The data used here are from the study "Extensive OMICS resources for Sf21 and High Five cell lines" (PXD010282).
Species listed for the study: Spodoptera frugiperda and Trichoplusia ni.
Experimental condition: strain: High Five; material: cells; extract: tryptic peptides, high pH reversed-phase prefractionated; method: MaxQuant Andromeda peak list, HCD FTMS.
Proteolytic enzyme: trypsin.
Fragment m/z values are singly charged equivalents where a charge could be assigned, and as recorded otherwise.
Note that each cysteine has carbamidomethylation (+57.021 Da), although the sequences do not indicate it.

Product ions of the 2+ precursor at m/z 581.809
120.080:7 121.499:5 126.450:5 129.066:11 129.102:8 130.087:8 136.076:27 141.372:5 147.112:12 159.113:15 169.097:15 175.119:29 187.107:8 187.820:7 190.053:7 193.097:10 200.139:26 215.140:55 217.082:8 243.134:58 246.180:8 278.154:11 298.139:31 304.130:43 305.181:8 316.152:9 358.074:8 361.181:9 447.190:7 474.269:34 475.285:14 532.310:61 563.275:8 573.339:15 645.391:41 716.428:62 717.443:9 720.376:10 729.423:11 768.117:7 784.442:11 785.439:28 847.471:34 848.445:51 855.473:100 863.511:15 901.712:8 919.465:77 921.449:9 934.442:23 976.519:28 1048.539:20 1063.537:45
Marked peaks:
  147.112 y1
  246.180 y2
  475.285 y4
  532.310 y5
  645.391 y6
  716.428 y7
  847.471 y8
  976.519 y9
  1063.537 y10
  187.107 b2
  316.152 b3
  447.190 b4
  129.102 y1-18
  130.087 y1-17
  169.097 b2-18
  298.139 b3-18
  159.113 a2
Call: VSEMALGTQVK (very strong)
Mods: none; Chemical formula: C49H87N13O17S; Matched intensity: 34%; Source protein: Transcriptional activator protein Pur-beta isoform X1 (LOC113496196, A0A7E5VS67); Location: 218-228; Species: Trichoplusia ni